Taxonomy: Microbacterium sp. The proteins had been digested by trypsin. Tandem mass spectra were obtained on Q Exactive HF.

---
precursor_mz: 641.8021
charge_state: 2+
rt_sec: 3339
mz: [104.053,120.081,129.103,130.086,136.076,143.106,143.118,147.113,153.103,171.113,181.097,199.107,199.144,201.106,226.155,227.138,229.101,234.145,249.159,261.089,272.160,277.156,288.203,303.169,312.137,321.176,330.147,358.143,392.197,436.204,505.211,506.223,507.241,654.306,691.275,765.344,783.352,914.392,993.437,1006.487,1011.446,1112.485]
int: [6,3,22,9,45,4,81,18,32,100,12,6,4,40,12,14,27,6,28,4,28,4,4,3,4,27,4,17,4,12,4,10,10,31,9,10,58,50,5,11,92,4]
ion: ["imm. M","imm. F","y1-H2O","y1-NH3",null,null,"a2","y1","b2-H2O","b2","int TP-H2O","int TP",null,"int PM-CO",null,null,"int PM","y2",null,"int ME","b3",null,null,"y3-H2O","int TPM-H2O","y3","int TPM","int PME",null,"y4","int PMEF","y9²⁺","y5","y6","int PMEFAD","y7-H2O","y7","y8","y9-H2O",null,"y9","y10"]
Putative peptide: GLTPMEFADSSK 99%
Modified residues: none; Chemical formula: C55H87N13O20S; Theoretical neutral mass: 1281.5911 Da; Mass error: -1.1 ppm; Explained intensity: 85%; Bond coverage: 10 of 11; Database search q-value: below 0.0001; Precursor neutral mass: 1281.590 Da